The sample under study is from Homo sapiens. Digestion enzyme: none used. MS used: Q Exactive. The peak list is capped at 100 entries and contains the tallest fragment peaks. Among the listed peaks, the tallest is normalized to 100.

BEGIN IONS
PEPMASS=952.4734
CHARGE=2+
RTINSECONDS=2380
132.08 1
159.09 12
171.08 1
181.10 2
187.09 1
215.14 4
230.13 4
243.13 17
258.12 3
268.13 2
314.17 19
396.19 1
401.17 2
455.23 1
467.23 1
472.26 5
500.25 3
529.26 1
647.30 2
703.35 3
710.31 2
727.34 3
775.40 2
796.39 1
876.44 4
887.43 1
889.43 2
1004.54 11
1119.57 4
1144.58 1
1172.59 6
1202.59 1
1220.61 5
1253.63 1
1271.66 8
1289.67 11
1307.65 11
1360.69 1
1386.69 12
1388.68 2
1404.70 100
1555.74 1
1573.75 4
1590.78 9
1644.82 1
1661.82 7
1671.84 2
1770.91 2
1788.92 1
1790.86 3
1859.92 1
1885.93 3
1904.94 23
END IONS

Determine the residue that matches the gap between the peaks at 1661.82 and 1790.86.
A difference of 129.04 is observed; it matches glutamate (E), residue mass 129.04.

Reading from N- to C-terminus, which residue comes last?
Aspartate, written D.

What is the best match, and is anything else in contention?
LEAWPSTDKTKREEVD - confident, 99%

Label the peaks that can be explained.
159.09 is W immonium, 215.14 is a2, 230.13 is int. AW-CO, 243.13 is b2, 258.12 is int. AW, 314.17 is b3, 401.17 is int. PSTD, 472.26 is a4, 500.25 is b4, 529.26 is int. PSTDK, 647.30 is y5, 775.40 is y6, 876.44 is y7, 1004.54 is y8, 1119.57 is y9, 1220.61 is y10, 1307.65 is y11, 1386.69 is y12-H2O, 1404.70 is y12, 1573.75 is y13-NH3, 1590.78 is y13, 1661.82 is y14, 1671.84 is b14, 1770.91 is b15, 1790.86 is y15

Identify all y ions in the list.
y5, y6, y7, y8, y9, y10, y11, y12, y13, y14 and y15.

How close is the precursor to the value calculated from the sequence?
Taking 952.4734 as the calculated m/z, the error equals 0.0 ppm.